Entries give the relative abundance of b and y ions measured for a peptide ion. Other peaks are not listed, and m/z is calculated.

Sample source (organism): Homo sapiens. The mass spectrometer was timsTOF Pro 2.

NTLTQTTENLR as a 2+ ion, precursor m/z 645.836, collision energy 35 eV
402.25 [42] <y(3)>
430.23 [29] <b(4)>
531.29 [54] <y(4)>
558.29 [44] <b(5)>
632.34 [44] <y(5)>
733.38 [76] <y(6)>
861.44 [100] <y(7)>
962.49 [64] <y(8)>
1075.57 [92] <y(9)>

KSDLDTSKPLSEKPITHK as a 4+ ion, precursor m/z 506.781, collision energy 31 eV
142.59 [5] <y(2)²⁺>
216.13 [51] <b(2)>
385.22 [27] <y(3)>
498.30 [40] <y(4)>
526.81 [5] <y(9)²⁺>
559.27 [42] <b(5)>
575.33 [100] <y(10)²⁺>
595.36 [80] <y(5)>
639.38 [48] <y(11)²⁺>
651.33 [60] <b(12)²⁺>
660.32 [29] <b(6)>
715.38 [55] <b(13)²⁺>
747.35 [46] <b(7)>
847.48 [65] <y(15)²⁺>
875.45 [36] <b(8)>
939.50 [25] <b(17)²⁺>
939.53 [37] <y(8)>
1172.62 [22] <b(11)>

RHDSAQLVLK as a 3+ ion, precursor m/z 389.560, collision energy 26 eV
260.20 [57] <y(2)>
294.17 [52] <b(2)>
348.16 [84] <b(6)²⁺>
359.27 [36] <y(3)>
404.71 [64] <b(7)²⁺>
409.19 [92] <b(3)>
472.35 [57] <y(4)>
496.23 [100] <b(4)>
567.26 [82] <b(5)>
600.41 [57] <y(5)>
671.45 [41] <y(6)>
695.32 [56] <b(6)>
758.48 [55] <y(7)>
808.41 [55] <b(7)>
907.47 [24] <b(8)>

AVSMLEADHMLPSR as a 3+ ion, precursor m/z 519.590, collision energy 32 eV
359.20 [34] <y(3)>
370.70 [39] <y(6)²⁺>
428.21 [42] <y(7)²⁺>
463.73 [3] <y(8)²⁺>
472.29 [55] <y(4)>
528.25 [45] <y(9)²⁺>
584.79 [92] <y(10)²⁺>
603.33 [100] <y(5)>
650.31 [25] <y(11)²⁺>
693.83 [78] <y(12)²⁺>
740.39 [52] <y(6)>
743.36 [23] <y(13)²⁺>
817.38 [3] <b(8)>
855.41 [34] <y(7)>
926.45 [47] <y(8)>
954.43 [21] <b(9)>
1055.49 [53] <y(9)>
1168.58 [22] <y(10)>
1295.61 [3] <b(12)>

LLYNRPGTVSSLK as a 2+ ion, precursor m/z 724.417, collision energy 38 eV
533.33 [100] <y(5)>
660.38 [64] <b(5)>
757.44 [89] <b(6)>
915.50 [35] <b(8)>
1014.57 [47] <b(9)>
1058.60 [81] <y(10)>
1101.61 [58] <b(10)>
1188.64 [70] <b(11)>
1221.66 [99] <y(11)>

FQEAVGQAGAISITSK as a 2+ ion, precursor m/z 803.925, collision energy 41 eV
276.13 [48] <b(2)>
405.18 [81] <b(3)>
448.28 [57] <y(4)>
476.21 [90] <b(4)>
535.31 [63] <y(5)>
575.28 [77] <b(5)>
648.39 [100] <y(6)>
719.43 [84] <y(7)>
760.36 [33] <b(7)>
776.45 [47] <y(8)>
847.49 [75] <y(9)>
975.55 [52] <y(10)>
1032.57 [80] <y(11)>
1131.64 [24] <y(12)>

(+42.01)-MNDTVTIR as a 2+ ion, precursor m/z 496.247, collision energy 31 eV
389.25 [62] <y(3)>
488.32 [17] <y(4)>
589.37 [32] <y(5)>
704.39 [100] <y(6)>
818.44 [67] <y(7)>